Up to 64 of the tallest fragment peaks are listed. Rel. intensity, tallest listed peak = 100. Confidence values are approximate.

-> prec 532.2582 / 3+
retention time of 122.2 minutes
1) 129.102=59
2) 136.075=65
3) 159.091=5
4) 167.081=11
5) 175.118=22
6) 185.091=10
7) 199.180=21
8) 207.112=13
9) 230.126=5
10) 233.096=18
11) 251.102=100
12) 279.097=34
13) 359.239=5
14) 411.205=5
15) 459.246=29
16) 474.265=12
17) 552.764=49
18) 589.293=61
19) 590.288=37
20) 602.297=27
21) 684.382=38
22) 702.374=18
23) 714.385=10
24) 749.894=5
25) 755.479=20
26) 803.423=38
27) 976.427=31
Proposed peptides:
* DYIVKDGDVMHFR: 99%
Modifications: none; Formula: C71H107N19O21S; Calculated mass: 1593.7610 Da; Explained intensity: 54%; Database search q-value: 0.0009; From protein: Ribosome-binding ATPase YchF (ychF, Q88PX9)
Annotated peaks:
175.118 → y1
459.246 → y3
230.126 → y3++
590.288 → y4
976.427 → y8
552.764 → y9++
602.297 → y10++
279.097 → b2
251.102 → a2
136.075 → Y immonium

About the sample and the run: The sample comes from Pseudomonas putida KT2440. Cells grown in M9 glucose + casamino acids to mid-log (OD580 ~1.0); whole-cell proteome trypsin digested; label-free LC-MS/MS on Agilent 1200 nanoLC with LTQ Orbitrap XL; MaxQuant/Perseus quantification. Sample conditions: strain: PaW85 (KT2440 isogenic); material: whole cells; genotype: rluA deletion; medium: M9 glucose + casamino acids; time: mid-log phase. Digested with trypsin. MS used: LTQ Orbitrap XL.